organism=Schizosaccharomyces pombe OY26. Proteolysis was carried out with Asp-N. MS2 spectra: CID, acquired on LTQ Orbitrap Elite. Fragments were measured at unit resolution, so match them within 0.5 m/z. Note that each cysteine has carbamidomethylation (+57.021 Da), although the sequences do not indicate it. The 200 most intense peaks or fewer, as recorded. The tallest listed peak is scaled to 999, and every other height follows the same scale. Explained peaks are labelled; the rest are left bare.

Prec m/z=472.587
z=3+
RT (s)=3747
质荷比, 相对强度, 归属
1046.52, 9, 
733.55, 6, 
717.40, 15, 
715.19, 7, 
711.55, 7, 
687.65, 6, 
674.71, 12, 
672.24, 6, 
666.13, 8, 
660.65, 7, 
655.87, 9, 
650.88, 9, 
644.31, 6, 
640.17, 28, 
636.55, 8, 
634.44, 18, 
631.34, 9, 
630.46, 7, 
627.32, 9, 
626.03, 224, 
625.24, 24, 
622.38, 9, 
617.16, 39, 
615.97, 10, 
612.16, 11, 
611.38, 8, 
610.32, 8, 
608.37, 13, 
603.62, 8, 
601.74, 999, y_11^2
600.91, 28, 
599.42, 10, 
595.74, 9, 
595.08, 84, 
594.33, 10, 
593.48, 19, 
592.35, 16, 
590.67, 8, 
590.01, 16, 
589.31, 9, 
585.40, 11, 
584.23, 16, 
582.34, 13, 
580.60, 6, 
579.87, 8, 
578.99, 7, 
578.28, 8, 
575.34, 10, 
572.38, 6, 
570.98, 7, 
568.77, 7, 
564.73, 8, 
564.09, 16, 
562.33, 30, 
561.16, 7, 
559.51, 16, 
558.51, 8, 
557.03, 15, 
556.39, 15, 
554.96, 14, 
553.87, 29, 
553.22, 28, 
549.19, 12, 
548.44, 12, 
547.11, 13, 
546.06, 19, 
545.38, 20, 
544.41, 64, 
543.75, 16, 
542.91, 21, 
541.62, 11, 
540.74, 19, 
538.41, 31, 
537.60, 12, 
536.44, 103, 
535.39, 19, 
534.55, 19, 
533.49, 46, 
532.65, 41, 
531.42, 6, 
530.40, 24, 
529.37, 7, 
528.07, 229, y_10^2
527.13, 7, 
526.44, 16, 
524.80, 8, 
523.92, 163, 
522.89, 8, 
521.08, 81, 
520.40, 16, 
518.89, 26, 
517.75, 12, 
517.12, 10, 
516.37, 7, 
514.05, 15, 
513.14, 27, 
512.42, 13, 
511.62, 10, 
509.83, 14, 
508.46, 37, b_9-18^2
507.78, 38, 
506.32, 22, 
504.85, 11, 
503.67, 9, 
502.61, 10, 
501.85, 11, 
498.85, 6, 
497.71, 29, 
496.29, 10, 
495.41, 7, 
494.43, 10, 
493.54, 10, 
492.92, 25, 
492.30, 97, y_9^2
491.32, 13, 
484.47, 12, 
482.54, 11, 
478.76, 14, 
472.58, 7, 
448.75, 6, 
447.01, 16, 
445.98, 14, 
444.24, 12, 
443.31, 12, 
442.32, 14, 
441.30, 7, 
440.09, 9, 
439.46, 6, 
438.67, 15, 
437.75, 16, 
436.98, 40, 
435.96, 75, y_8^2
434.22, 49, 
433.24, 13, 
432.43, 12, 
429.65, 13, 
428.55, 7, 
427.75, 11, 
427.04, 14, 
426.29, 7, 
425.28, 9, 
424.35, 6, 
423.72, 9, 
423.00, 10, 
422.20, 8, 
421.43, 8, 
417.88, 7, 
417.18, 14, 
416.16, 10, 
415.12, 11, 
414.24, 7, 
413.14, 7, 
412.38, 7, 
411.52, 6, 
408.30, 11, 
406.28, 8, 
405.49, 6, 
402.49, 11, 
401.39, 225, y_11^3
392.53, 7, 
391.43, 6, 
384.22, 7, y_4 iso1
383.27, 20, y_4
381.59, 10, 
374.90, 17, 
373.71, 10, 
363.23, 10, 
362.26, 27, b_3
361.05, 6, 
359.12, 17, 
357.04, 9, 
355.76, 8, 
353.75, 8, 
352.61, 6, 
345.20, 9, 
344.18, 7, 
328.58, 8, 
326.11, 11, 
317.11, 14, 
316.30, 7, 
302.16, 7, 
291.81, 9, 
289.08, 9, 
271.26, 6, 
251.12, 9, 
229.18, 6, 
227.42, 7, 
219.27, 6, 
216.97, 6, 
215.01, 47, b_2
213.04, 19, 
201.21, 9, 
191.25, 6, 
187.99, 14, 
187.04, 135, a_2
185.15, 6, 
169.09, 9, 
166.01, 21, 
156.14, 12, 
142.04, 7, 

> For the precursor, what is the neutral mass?
Evaluating 3 × (m/z − 1.00728) gives 1414.739 Da.

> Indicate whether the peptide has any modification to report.
No, nothing to report.

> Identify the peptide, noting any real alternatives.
{"DVFALCKKAGIGH": 0.99}

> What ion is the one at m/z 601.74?
m/z 601.74 represents y_11^2, namely the last 11 residues (FALCKKAGIGH), charge 2+.

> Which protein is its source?
Probable mitochondrial-processing peptidase subunit alpha (mas2, O94745), residues 490 to 502.

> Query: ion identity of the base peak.
m/z 601.74 represents y_11^2, namely the last 11 residues (FALCKKAGIGH), charge 2+.